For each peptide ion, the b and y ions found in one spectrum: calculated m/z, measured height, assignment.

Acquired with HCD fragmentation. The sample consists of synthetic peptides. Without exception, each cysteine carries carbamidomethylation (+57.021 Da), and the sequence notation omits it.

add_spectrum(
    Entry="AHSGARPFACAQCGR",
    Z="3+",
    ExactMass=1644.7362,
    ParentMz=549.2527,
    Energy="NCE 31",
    peakList=[
    (209.103, 320, "b2+"),
    (296.135, 30, "b3+"),
    (520.230, 50, "y4+"),
    (533.732, 10, "y9++"),
    (591.267, 20, "y5+"),
    (647.301, 20, "y11++"),
    (675.811, 210, "y12++"),
    (719.327, 1000, "y13++"),
    (751.297, 20, "y6+"),
    (787.857, 10, "y14++"),
    (822.335, 10, "y7+"),
    (1066.456, 30, "y9+")
]
)

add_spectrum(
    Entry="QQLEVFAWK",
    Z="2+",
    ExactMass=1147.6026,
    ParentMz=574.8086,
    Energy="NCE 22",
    peakList=[
    (147.113, 220, "y1+"),
    (257.124, 250, "b2+"),
    (333.192, 270, "y2+"),
    (370.208, 50, "b3+"),
    (404.229, 340, "y3+"),
    (446.750, 250, "y7++"),
    (499.251, 20, "b4+"),
    (510.779, 20, "y8++"),
    (551.298, 1000, "y4+"),
    (598.320, 10, "b5+"),
    (650.366, 590, "y5+"),
    (779.409, 460, "y6+"),
    (816.425, 20, "b7+"),
    (892.493, 460, "y7+"),
    (1002.504, 20, "b8+"),
    (1020.551, 20, "y8+")
]
)

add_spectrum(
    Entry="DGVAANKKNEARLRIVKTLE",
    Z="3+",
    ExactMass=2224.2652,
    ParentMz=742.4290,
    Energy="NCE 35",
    peakList=[
    (148.060, 152, "y1+"),
    (173.056, 174, "b2+"),
    (261.145, 87, "y2+"),
    (272.124, 641, "b3+"),
    (343.161, 196, "b4+"),
    (362.192, 22, "y3+"),
    (414.198, 33, "b5+"),
    (490.287, 54, "y4+"),
    (599.885, 337, "y10++"),
    (627.831, 11, "b12++"),
    (664.406, 33, "y11++"),
    (702.440, 11, "y6+"),
    (721.428, 130, "y12++"),
    (784.431, 11, "b8+"),
    (785.475, 293, "y13++"),
    (849.523, 196, "y14++"),
    (906.544, 457, "y15++"),
    (932.547, 54, "b17++"),
    (942.063, 674, "y16++"),
    (977.581, 1000, "y17++"),
    (983.071, 43, "b18++"),
    (1027.116, 33, "y18++")
]
)

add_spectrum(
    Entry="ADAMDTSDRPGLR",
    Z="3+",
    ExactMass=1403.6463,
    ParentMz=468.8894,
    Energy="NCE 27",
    peakList=[
    (175.119, 20, "y1+"),
    (187.071, 190, "b2+"),
    (258.108, 110, "b3+"),
    (299.693, 90, "y5++"),
    (400.722, 30, "y7++"),
    (442.277, 20, "y4+"),
    (451.246, 230, "y8++"),
    (508.760, 620, "y9++"),
    (574.280, 480, "y10++"),
    (598.378, 20, "y5+"),
    (609.798, 1000, "y11++"),
    (667.312, 380, "y12++")
]
)

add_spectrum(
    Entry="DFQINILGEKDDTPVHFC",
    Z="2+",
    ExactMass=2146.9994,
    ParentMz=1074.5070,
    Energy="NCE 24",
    peakList=[
    (463.176, 500, "y3+"),
    (659.297, 250, "y5+"),
    (731.372, 250, "b6+"),
    (760.345, 250, "y6+"),
    (911.952, 1000, "b16++"),
    (985.486, 1000, "b17++"),
    (1304.558, 500, "y11+"),
    (1417.642, 250, "y12+")
]
)

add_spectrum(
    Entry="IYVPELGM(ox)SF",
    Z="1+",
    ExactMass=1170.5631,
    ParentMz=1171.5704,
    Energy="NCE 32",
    peakList=[
    (166.086, 10, "y1+"),
    (253.118, 100, "y2+"),
    (277.155, 580, "b2+"),
    (376.223, 120, "b3+"),
    (400.154, 150, "y3+"),
    (457.175, 120, "y4+"),
    (473.276, 20, "b4+"),
    (570.259, 250, "y5+"),
    (602.318, 50, "b5+"),
    (699.302, 20, "y6+"),
    (715.403, 20, "b6+"),
    (772.424, 20, "b7+"),
    (796.355, 1000, "y7+"),
    (895.423, 70, "y8+")
]
)